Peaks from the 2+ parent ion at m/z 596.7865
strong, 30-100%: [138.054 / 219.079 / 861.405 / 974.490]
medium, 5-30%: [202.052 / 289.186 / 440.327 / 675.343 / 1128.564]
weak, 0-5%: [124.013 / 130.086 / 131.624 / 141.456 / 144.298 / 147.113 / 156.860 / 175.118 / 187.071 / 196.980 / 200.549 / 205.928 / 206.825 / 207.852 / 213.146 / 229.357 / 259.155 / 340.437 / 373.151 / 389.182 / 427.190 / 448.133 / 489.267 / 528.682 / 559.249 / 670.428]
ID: AM[+15.9949]LGEWAEAAK (99%)
Mods: oxidation on M2; Molecular formula: C52H81N13O17S; Error: -0.8 ppm; Matched intensity: 63%; Measured neutral mass: 1191.558 Da
Ions assigned:
974.490: y9
861.405: y8
219.079: b2
675.343: y6
289.186: y3
187.071: int(GE)
489.267: y5
147.113: y1
373.151: int(GEW)
389.182: b4
130.086: y1-NH3

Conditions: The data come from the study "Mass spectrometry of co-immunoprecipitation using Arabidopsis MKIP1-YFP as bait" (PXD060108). The sample was obtained from Arabidopsis thaliana. Experimental condition: strain: Col-0; extract: anti-YFP co-immunoprecipitate. Digestion enzyme: trypsin. The mass spectrometer used for acquisition was Q Exactive. Fragment peaks have been charge-reduced to 1+ wherever their charge could be determined.